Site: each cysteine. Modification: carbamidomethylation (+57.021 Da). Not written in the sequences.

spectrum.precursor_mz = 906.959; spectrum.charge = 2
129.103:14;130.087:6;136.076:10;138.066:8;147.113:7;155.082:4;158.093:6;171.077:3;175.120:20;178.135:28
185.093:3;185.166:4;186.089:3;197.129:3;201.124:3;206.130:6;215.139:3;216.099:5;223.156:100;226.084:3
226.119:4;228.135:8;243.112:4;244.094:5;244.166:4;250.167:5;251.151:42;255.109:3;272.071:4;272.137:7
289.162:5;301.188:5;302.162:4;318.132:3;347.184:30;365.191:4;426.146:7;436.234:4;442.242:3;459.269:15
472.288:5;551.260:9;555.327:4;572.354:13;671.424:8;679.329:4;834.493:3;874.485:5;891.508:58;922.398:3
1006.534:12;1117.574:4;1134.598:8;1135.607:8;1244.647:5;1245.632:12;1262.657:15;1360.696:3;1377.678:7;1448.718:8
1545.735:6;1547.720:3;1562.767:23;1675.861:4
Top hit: HINADQQDGYVLGLNR - 0.99
Theoretical neutral mass: 1811.8915 Da
Intensity explained: 76%
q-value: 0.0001
Source protein: Fetuin B (FETUB, H0VIN5)
Measured neutral mass: 1811.903 Da
Residues the ladder does not order: G13-L14
Ions assigned: immonium Y = 136.076; y1-NH3+ = 158.093; y1+ = 175.120; internal NA = 186.089; internal DQ-CO = 216.099; a2+ = 223.156; internal IN = 228.135; internal DQ = 244.094; b2+ = 251.151; y2-NH3+ = 272.137; y2+ = 289.162; b3-H2O+ = 347.184; b3+ = 365.191; b4+ = 436.234; y4-NH3+ = 442.242; y4+ = 459.269; b5+ = 551.260; y5-NH3+ = 555.327; y5+ = 572.354; y6+ = 671.424; b6+ = 679.329; y7+ = 834.493; y8-NH3+ = 874.485; y8+ = 891.508; b8+ = 922.398; y9+ = 1006.534; y10-NH3+ = 1117.574; y10+ = 1134.598; y10+ 13C = 1135.607; y11-H2O+ = 1244.647; y11-NH3+ = 1245.632; y11+ = 1262.657; y12+ = 1377.678; y13+ = 1448.718; y14-NH3+ = 1545.735; y14+ = 1562.767; y15+ = 1675.861

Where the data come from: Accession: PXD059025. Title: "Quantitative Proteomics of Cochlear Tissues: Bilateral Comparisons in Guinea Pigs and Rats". The study covers Rattus norvegicus and Cavia porcellus. Experimental condition: run type: fraction series; material: cochlea (whole tissue); health: healthy; extract: SDS-PAGE in-gel trypsin digest; fraction: gel slice 4. Proteins were cut into peptides with trypsin. The instrument was Q Exactive, and the fragmentation method was HCD.